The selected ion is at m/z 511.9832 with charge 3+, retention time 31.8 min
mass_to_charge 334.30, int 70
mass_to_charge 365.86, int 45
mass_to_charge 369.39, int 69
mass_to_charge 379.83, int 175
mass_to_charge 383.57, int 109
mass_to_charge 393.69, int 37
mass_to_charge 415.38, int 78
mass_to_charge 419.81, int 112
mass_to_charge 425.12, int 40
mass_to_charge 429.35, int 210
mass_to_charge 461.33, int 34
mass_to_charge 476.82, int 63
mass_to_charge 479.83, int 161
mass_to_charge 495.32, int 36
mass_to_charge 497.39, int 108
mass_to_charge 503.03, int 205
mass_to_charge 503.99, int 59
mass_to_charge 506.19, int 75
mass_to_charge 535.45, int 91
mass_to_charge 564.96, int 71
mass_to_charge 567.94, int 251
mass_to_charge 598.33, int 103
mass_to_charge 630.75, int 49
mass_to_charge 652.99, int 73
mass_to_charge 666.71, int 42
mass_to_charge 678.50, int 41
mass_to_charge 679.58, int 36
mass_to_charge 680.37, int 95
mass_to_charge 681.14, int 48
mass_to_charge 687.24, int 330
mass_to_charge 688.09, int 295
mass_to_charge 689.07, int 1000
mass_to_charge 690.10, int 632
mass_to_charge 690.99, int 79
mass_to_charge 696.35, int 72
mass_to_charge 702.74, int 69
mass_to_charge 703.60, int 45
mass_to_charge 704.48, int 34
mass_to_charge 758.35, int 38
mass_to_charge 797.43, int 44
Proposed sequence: [TMTpro]-K[TMTpro]TPAQPQR - 90%
Elemental formula: C55[13C]14H118N16[15N]4O18
Calculated monoisotopic mass: 1532.9284 Da
Cleavages seen: 4 of 7
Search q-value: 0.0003
Species: Homo sapiens
Ions assigned: 419.81 b2²⁺ | 567.94 b5²⁺ | 680.37 b7²⁺ | 696.35 y6 | 797.43 y7

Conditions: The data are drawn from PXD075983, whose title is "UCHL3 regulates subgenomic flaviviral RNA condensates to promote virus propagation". Organism: Homo sapiens. Sample details: strain: HEK293; material: streptavidin pulldown of cell lysate; extract: biotinylated proteins (BASU proximity labelling, streptavidin enrichment); mixed conditions: ZIKV sfRNA-BoxB or control RNA motif, Zika virus or mock infection. Enzyme used for proteolysis: trypsin. Run on Q Exactive HF, fragmented with CID. Low-resolution MS/MS; allow 0.5 m/z on fragment masses.